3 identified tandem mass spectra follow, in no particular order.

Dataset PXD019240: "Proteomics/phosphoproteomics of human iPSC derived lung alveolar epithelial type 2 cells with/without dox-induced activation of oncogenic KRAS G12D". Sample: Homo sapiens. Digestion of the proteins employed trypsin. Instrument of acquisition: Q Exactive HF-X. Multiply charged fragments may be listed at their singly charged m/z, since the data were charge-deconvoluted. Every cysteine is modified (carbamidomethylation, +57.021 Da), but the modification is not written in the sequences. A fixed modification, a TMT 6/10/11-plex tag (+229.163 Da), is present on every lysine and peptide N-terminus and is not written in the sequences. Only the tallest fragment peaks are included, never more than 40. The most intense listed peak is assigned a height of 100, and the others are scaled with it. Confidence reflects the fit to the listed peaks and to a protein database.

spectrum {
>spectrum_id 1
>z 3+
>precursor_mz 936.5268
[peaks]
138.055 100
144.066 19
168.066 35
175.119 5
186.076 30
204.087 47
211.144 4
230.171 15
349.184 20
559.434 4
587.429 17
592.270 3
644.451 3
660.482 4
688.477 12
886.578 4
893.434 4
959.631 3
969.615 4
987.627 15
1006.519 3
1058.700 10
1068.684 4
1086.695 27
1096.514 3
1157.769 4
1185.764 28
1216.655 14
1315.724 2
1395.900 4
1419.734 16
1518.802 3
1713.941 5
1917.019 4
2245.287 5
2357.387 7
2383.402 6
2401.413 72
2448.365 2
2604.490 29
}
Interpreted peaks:
ion	m/z
y1 +R	175.119
y3 +SS	349.184
y6 +AGD	592.270
y9 +STI	893.434
y10 +I	1006.519
y12 +PL	1216.655
y13 +V	1315.724
y17	1713.941
b1 +K	587.429
b2 +T	688.477
b4 +PT	886.578
b5 +T	987.627
b6 +V	1086.695
b7 +V	1185.764
b9 +PL	1395.900
b15++	969.615
b6-H2O	1068.684
a1	559.434
a2	660.482
a5	959.631
a6	1058.700
a7	1157.769
oxonium HexNAc fragment	138.055
oxonium HexNAc fragment	144.066
oxonium HexNAc-2H2O	168.066
oxonium HexNAc-H2O	186.076
oxonium HexNAc	204.087
Y0	2401.413
Y1	2604.490
int PL	211.144
whole tag	230.171
Candidates:
#1 KTPTTVVPLISTIAGDSSR + O-linked sugar of composition HexNAc2 (+406.159 Da) (site open)	fairly confident

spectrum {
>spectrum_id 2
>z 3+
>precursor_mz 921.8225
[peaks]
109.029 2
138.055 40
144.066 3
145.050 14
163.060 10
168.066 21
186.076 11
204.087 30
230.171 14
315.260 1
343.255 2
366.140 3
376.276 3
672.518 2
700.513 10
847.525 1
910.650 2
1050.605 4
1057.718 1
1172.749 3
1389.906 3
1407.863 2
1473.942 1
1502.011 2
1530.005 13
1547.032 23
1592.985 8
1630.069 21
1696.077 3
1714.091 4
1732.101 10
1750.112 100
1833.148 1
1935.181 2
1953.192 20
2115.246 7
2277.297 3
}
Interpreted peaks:
ion	m/z
y1 +K	376.276
y5	847.525
b1 +L	343.255
b2 +K	700.513
b4 +PL	910.650
b5 +F	1057.718
a1	315.260
a2	672.518
oxonium HexNAc fragment	138.055
oxonium HexNAc fragment	144.066
oxonium HexNAc-2H2O	168.066
oxonium HexNAc-H2O	186.076
oxonium HexNAc	204.087
oxonium HexHexNAc	366.140
Y0	1547.032
Y1	1750.112
Y2	1953.192
Y3	2115.246
Y4	2277.297
whole tag	230.171
Candidates:
#1 LKPLFN[Glycan:HexNAc2Hex5]K	fairly confident
Modified residues: an N-glycan of composition HexNAc2Hex5 on N6 | Elemental formula: C112[13C]12H206N15[15N]3O50 | Calculated mass: 2762.4444 Da | Precursor mass error: +0.5 ppm | Bond coverage: 5 of 6 | Source protein: Cation-dependent mannose-6-phosphate receptor (M6PR, P20645) | Stretches of unproven order: P3-L4

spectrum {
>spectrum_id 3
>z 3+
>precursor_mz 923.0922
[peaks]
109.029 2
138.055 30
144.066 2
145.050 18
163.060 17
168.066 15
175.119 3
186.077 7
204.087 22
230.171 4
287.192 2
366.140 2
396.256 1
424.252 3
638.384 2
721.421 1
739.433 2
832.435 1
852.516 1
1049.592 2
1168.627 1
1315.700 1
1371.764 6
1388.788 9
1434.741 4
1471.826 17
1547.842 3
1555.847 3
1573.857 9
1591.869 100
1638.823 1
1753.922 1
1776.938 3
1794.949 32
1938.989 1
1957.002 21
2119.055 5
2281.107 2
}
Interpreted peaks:
ion	m/z
y1 +R	175.119
b1 +G	287.192
b2 +H	424.252
b4 +TL	638.384
b5 +T	739.433
b6 +L	852.516
b5-H2O	721.421
a2	396.256
oxonium HexNAc fragment	138.055
oxonium HexNAc fragment	144.066
oxonium HexNAc-2H2O	168.066
oxonium HexNAc-H2O	186.077
oxonium HexNAc	204.087
oxonium HexHexNAc	366.140
Y0	1388.788
Y1	1591.869
Y2	1794.949
Y3	1957.002
Y4	2119.055
Y5	2281.107
whole tag	230.171
Candidates:
#1 GHTLTLN[Glycan:HexNAc2Hex6]FTR	fairly confident
Modified residues: an N-glycan of composition HexNAc2Hex6 on N7 | Elemental formula: C111[13C]4H188N19[15N]O57 | Calculated mass: 2766.2532 Da | Precursor mass error: +0.6 ppm | Bond coverage: 6 of 9 | Source protein: Lysosome-associated membrane glycoprotein 1 (LAMP1, P11279) | Stretches of unproven order: T3-L4, N7-T9